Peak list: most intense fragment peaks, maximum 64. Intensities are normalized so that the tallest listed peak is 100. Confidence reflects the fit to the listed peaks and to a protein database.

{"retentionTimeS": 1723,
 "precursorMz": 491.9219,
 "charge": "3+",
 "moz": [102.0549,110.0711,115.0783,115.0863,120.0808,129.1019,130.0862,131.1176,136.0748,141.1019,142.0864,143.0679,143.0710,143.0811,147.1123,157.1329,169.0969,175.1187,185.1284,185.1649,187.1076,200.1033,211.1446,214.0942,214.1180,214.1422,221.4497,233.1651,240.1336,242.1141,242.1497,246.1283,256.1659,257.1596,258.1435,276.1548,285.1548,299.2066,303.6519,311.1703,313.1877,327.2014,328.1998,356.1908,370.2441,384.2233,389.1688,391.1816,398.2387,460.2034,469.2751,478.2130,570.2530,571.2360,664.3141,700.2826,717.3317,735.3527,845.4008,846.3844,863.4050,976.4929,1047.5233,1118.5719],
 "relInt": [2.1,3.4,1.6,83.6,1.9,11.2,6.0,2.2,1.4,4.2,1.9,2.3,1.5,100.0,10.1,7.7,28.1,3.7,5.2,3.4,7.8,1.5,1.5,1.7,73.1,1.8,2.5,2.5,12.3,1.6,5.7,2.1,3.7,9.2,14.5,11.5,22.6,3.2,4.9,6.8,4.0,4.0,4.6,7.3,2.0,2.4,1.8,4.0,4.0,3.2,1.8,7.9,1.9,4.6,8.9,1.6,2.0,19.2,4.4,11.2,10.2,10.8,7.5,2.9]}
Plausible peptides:
1) AAAAAAALQAK[Carboxymethyl]SDEK | 75%
Precursor neutral mass: 1472.744 Da
Marked peaks: imm E = 102.0549, a2 = 115.0863, y1-H2O = 129.1019, y1-NH3 = 130.0862, b2 = 143.0811, y1 = 147.1123, int AL-CO = 157.1329, int AL = 185.1284, int QA = 200.1033, b3 = 214.1180, int LQ = 242.1497, int AAL = 256.1659, a4 = 257.1596, y2-H2O = 258.1435, y2 = 276.1548, b4 = 285.1548, int ALQ = 313.1877, int AAAL = 327.2014, a5 = 328.1998, b5 = 356.1908, int AALQ = 384.2233, int K[Carboxymethyl]SD = 389.1688, y3 = 391.1816, y4-H2O = 460.2034, y4 = 478.2130, y5 = 664.3141, y6 = 735.3527, y7-H2O = 845.4008, y7-NH3 = 846.3844, y7 = 863.4050, y8 = 976.4929, y9 = 1047.5233, y10 = 1118.5719

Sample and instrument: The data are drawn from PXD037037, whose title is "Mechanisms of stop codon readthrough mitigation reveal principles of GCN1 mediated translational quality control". Species in the dataset: Caenorhabditis elegans and Homo sapiens. Digestion of the proteins employed trypsin. How were the spectra acquired? On Q Exactive HF, using HCD.